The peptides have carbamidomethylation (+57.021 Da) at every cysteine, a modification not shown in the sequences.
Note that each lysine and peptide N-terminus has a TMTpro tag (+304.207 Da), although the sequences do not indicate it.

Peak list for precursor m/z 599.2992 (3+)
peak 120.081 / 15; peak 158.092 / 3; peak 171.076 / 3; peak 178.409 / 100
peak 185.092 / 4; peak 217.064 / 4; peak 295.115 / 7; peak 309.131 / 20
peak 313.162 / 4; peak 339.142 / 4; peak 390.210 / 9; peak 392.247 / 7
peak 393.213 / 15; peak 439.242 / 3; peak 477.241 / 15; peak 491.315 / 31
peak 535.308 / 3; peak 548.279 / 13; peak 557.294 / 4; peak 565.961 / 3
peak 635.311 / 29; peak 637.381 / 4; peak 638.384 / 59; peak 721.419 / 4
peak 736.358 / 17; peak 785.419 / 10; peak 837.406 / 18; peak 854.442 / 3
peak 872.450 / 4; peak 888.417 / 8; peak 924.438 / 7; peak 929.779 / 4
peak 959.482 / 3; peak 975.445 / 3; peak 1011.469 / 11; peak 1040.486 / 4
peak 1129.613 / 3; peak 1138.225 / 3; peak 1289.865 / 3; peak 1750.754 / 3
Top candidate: SVFM(ox)SSTTSASGTGR (0.99)
Modified residues: oxidation on M4
Precursor error: +0.8 ppm
Share of listed intensity explained: 55%
Protein: E3 UFM1-protein ligase 1 (UFL1, O94874)
Taxon: Homo sapiens
Measured neutral mass: 1794.876 Da
Order not shown by the fragments: G12-R15
Interpreted peaks: 120.081 Imm-F, 158.092 y1-NH3, 390.210 y4, 392.247 b1, 477.241 y5, 491.315 b2, 548.279 y6, 635.311 y7, 638.384 b3, 721.419 b4-CH4SO, 736.358 y8, 785.419 b4, 837.406 y9, 854.442 b5-H2O, 872.450 b5, 924.438 y10, 959.482 b6, 1011.469 y11

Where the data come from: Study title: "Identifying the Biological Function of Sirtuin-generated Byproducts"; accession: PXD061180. Sample species: Homo sapiens. Experimental condition: strain: HCT116; material: cell lysate; extract: soluble fraction after 48-58 °C heat gradient; multiplexed treatments: water control, O-acetyl-ADP-ribose, ADP-ribose, nicotinamide, NAD, AMP (1 mM each). Proteins were digested with trypsin. Data were collected with HCD fragmentation on Orbitrap Fusion Lumos.